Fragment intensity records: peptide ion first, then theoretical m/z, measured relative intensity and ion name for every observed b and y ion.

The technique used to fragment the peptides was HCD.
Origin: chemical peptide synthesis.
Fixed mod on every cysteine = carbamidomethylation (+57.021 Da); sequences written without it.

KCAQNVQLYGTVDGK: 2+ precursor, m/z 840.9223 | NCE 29
147.113 | 11 "y1" / 204.134 | 90 "y2" / 289.133 | 11 "b2" /
319.161 | 94 "y3" / 360.170 | 13 "b3" / 418.230 | 41 "y4" /
519.277 | 16 "y5" / 576.299 | 94 "y6" / 701.340 | 48 "b6" /
739.362 | 100 "y7" / 829.398 | 29 "b7" / 852.446 | 59 "y8" /
942.483 | 48 "b8" / 980.505 | 75 "y9" / 1079.573 | 16 "y10" /
1105.546 | 43 "b9" / 1193.616 | 25 "y11" / 1263.615 | 25 "b11" /
1321.675 | 14 "y12" / 1392.712 | 30 "y13" / 1477.710 | 32 "b13" /
1552.742 | 16 "y14"

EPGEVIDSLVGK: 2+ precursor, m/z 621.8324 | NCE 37
147.113 | 16 "y1" / 204.134 | 100 "y2" / 227.103 | 3 "b2" /
284.124 | 17 "b3" / 303.203 | 70 "y3" / 366.219 | 1 "y7++" /
413.167 | 2 "b4" / 416.287 | 14 "y4" / 503.319 | 36 "y5" /
512.235 | 1 "b5" / 557.311 | 7 "y11++" / 618.346 | 53 "y6" /
731.430 | 62 "y7" / 830.498 | 30 "y8" / 959.541 | 3 "y9" /
1016.562 | 14 "y10"

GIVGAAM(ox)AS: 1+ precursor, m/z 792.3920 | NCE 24
324.122 | 17 "y3" / 395.159 | 24 "y4" / 398.240 | 10 "b5" /
466.197 | 4 "y5" / 469.277 | 28 "b6" / 523.218 | 38 "y6" /
616.312 | 66 "b7" / 622.286 | 48 "y7" / 687.349 | 100 "b8"

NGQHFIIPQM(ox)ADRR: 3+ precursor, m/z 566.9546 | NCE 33
166.114 | 100 "y2++" / 172.072 | 21 "b2" / 175.119 | 31 "y1" /
300.130 | 22 "b3" / 331.220 | 35 "y2" / 437.189 | 24 "b4" /
445.219 | 26 "y7++" / 446.247 | 22 "y3" / 501.761 | 16 "y8++" /
558.303 | 74 "y9++" / 584.258 | 19 "b5" / 631.837 | 100 "y10++" /
697.342 | 24 "b6" / 700.367 | 79 "y11++" / 764.396 | 4 "y12++" /
810.426 | 29 "b7" / 889.431 | 4 "y7"

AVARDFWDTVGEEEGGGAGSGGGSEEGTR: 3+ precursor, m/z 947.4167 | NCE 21
175.119 | 6 "y1" / 242.150 | 4 "b3" / 276.167 | 4 "y2" /
333.188 | 14 "y3" / 462.231 | 10 "y4" / 497.215 | 6 "y11++" /
531.754 | 10 "b9++" / 532.734 | 6 "y12++" / 561.245 | 14 "y13++" /
581.288 | 4 "b10++" / 589.755 | 12 "y14++" / 591.273 | 8 "y5" /
609.799 | 6 "b11++" / 618.266 | 24 "y15++" / 660.346 | 14 "b6" /
674.320 | 14 "b12++" / 678.305 | 12 "y6" / 682.787 | 12 "y16++" /
735.327 | 14 "y7" / 738.841 | 12 "b13++" / 747.309 | 12 "y17++" /
792.348 | 24 "y8" / 803.363 | 14 "b14++" / 840.341 | 24 "y19++" /
846.426 | 24 "b7" / 849.370 | 55 "y9" / 860.384 | 14 "b16++" /
888.895 | 20 "b17++" / 889.875 | 14 "y20++" / 924.413 | 29 "b18++" /
936.402 | 43 "y10" / 940.399 | 8 "y21++" / 952.924 | 8 "b19++" /
961.453 | 18 "b8" / 993.423 | 100 "y11" / 996.440 | 16 "b20++" /
1053.462 | 6 "b22++" / 1062.500 | 18 "b9" / 1064.460 | 22 "y12" /
1081.972 | 4 "b23++" / 1121.482 | 20 "y13" / 1161.569 | 57 "b10" /
1178.503 | 18 "y14" / 1218.590 | 14 "b11" / 1235.525 | 37 "y15" /
1254.531 | 4 "b26++" / 1347.633 | 18 "b12" / 1364.567 | 16 "y16" /
1476.675 | 10 "b13" / 1493.610 | 8 "y17" / 1605.718 | 10 "b14" /
1679.674 | 10 "y19" / 1719.761 | 4 "b16"

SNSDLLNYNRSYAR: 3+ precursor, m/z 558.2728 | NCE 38
175.119 | 38 "y1" / 202.082 | 45 "b2" / 246.156 | 4 "y2" /
289.114 | 4 "b3" / 326.680 | 2 "y5++" / 383.701 | 6 "y6++" /
404.141 | 2 "b4" / 409.219 | 5 "y3" / 465.233 | 15 "y7++" /
496.251 | 13 "y4" / 522.255 | 58 "y8++" / 578.797 | 83 "y9++" /
635.339 | 100 "y10++" / 692.852 | 31 "y11++" / 736.368 | 59 "y12++" /
744.352 | 2 "b7" / 793.390 | 4 "y13++" / 1043.502 | 1 "y8"

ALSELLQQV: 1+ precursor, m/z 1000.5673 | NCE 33
118.086 | 4 "y1" / 185.128 | 30 "b2" / 246.145 | 29 "y2" /
272.160 | 20 "b3" / 374.203 | 15 "y3" / 401.203 | 100 "b4" /
487.287 | 4 "y4" / 514.287 | 90 "b5" / 627.371 | 26 "b6" /
755.430 | 6 "b7" / 883.488 | 4 "b8"

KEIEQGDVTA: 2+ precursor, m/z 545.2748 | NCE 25
191.103 | 63 "y2" / 290.171 | 3 "y3" / 371.229 | 7 "b3" /
400.693 | 9 "b7++" / 450.227 | 7 "b8++" / 462.219 | 2 "y5" /
500.271 | 7 "b4" / 500.751 | 58 "b9++" / 590.278 | 3 "y6" /
628.330 | 7 "b5" / 685.352 | 2 "b6" / 719.321 | 2 "y7" /
800.378 | 35 "b7" / 899.447 | 100 "b8" / 1000.495 | 11 "b9"

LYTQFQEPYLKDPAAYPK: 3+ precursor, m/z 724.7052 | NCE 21
244.166 | 8 "y2" / 277.155 | 46 "b2" / 378.202 | 12 "b3" /
445.243 | 3 "y8++" / 506.261 | 4 "b4" / 631.843 | 17 "y11++" /
646.356 | 9 "y6" / 653.329 | 4 "b5" / 696.364 | 9 "y12++" /
760.393 | 19 "y13++" / 761.383 | 9 "y7" / 763.880 | 1 "b12++" /
781.388 | 1 "b6" / 833.927 | 40 "y14++" / 897.957 | 19 "y15++" /
910.430 | 1 "b7" / 948.481 | 100 "y16++" / 1030.012 | 10 "y17++"

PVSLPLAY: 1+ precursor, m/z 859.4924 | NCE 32
182.081 | 3 "y1" / 197.128 | 25 "b2" / 253.118 | 11 "y2" /
284.160 | 76 "b3" / 366.202 | 6 "y3" / 397.245 | 24 "b4" /
463.255 | 100 "y4" / 494.297 | 13 "b5" / 576.339 | 9 "y5" /
607.381 | 5 "b6" / 678.419 | 5 "b7"

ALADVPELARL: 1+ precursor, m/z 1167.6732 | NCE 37
185.128 | 22 "b2" / 256.166 | 5 "b3" / 288.203 | 5 "y2" /
359.240 | 10 "y3" / 371.193 | 31 "b4" / 470.261 | 9 "b5" /
472.324 | 16 "y4" / 567.314 | 3 "b6" / 601.367 | 2 "y5" /
698.420 | 16 "y6" / 797.488 | 100 "y7" / 1036.579 | 5 "b10"